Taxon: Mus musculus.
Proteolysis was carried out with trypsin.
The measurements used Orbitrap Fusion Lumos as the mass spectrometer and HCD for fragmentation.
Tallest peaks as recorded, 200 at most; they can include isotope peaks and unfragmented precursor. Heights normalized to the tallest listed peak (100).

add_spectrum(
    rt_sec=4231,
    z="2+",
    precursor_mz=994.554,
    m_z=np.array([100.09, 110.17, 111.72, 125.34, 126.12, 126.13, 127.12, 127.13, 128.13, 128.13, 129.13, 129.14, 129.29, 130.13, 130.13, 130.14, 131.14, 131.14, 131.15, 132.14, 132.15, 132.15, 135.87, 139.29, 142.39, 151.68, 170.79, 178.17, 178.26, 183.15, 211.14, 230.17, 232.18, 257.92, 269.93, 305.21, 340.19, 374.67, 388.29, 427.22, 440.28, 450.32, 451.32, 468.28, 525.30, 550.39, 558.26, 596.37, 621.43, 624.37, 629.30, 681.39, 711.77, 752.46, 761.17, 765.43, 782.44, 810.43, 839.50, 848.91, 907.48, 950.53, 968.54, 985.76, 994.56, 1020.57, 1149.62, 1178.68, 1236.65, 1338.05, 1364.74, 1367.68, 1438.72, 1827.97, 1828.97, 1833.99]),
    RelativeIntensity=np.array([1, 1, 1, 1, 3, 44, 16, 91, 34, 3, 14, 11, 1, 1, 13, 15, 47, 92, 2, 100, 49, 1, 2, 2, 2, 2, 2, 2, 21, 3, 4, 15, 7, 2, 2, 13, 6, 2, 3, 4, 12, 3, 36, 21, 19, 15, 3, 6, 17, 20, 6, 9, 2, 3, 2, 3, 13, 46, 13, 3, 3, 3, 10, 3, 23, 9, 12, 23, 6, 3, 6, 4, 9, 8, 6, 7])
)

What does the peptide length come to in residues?
13 residues long.

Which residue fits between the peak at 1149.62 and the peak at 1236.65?
Measured gap 87.03 versus residue mass 87.03: a match to serine (S).

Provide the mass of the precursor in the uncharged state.
The expression (m/z − 1.00728) × 2 evaluates to 1987.093 Da.

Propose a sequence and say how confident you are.
(tmtpro)-YGVGEPLESMAVK(tmtpro)
Confidence: near certain, 99%
Other candidates: none

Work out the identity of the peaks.
tag reporter: 126.12
tag reporter: 126.13
tag reporter: 127.12
tag reporter: 127.13
tag reporter: 128.13
tag reporter: 128.13
tag reporter: 129.13
tag reporter: 129.14
tag reporter: 130.13
tag reporter: 130.13
tag reporter: 130.14
tag reporter: 131.14
tag reporter: 131.14
tag reporter: 131.15
tag reporter: 132.14
tag reporter: 132.15
tag reporter: 132.15
internal-PL-CO: 183.15
internal-PL: 211.14
tag ion: 305.21
internal-EPL: 340.19
internal-PLES: 427.22
a1: 440.28
y1: 451.32
b1: 468.28
b2: 525.30
y2: 550.39
internal-PLESM: 558.26
a3: 596.37
y3: 621.43
b3: 624.37
internal-PLESMA: 629.30
b4: 681.39
y4: 752.46
a5: 782.44
b5: 810.43
y5: 839.50
b6: 907.48
y6-H2O: 950.53
y6: 968.54
prec++: 994.56
b7: 1020.57
b8: 1149.62
y8: 1178.68
b9: 1236.65
y10: 1364.74
b10: 1367.68
b11: 1438.72